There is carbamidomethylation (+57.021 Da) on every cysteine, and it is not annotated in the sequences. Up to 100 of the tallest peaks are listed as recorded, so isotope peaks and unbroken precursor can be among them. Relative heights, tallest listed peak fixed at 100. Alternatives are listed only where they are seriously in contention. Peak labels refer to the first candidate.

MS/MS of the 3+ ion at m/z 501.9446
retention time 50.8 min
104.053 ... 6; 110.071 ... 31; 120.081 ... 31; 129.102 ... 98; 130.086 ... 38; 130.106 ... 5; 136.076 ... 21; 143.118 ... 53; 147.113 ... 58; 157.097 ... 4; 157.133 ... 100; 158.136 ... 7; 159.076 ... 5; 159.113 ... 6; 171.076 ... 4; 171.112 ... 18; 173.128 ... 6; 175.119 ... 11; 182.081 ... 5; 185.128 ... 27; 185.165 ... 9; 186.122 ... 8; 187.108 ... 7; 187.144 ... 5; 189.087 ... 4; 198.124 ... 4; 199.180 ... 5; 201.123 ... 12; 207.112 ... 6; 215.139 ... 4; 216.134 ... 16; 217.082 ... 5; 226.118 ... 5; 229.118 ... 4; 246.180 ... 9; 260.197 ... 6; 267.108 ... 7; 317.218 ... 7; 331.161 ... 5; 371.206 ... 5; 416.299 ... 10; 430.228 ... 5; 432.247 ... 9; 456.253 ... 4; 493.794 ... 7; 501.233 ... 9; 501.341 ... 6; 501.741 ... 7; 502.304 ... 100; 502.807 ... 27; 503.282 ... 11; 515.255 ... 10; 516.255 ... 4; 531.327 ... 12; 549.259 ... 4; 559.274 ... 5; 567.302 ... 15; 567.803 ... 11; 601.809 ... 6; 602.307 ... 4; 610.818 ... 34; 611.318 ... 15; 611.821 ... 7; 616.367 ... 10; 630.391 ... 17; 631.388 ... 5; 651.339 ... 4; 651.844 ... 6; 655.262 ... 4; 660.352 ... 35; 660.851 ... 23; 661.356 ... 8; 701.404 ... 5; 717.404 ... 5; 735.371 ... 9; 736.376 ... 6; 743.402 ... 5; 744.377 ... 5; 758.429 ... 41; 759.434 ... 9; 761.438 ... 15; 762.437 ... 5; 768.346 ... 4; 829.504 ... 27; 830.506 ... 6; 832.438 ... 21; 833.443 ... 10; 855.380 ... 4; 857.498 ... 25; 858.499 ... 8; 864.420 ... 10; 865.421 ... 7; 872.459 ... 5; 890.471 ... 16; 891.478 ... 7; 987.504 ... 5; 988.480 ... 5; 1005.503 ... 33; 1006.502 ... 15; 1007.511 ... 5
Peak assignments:
157.133	a2
129.102	y1-H2O
147.113	y1
130.086	y1-NH3
660.352	y11 2+
610.818	y10 2+
1005.503	y8
185.128	b2
660.851	y11 2+ isotope
630.391	y5
890.471	y7
567.302	y9 2+
611.318	y10 2+ isotope
1006.502	y8 isotope
761.438	y6
531.327	y4
567.803	y9 2+ isotope
416.299	y3
661.356	y11 2+ 2nd isotope
158.136	a2 isotope
611.821	y10 2+ 2nd isotope
891.478	y7 isotope
601.809	y10-H2O 2+
104.053	imm(M)
260.197	y2
651.844	y11-NH3 2+
1007.511	y8 2nd isotope
762.437	y6 isotope
130.106	y1-H2O isotope
988.480	y8-NH3
430.228	int. VSKD
331.161	int. SKD
872.459	y7-H2O
371.206	int. VDR
602.307	y10-H2O 2+ isotope
651.339	y11-H2O 2+
Candidate: AIVSKDEMVDRIK
Conf.: very strong, 99%
Not ruled out: none
Molecular formula: C64H114N18O21S
Theoretical neutral mass: 1502.8127 Da
Intensity explained: 47%
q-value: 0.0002
Precursor neutral mass: 1502.812 Da
Order not fixed by the main ion series: A1-I2

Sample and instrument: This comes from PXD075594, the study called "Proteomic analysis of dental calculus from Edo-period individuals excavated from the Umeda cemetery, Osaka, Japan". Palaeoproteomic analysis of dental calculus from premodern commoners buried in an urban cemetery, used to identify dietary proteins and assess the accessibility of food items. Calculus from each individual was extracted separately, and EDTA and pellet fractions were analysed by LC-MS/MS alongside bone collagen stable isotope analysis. Recorded for this sample: organism: Homo sapiens; material: dental calculus (archaeological). Peptides were produced with trypsin as the protease. Recorded with HCD fragmentation (instrument: Q Exactive Plus).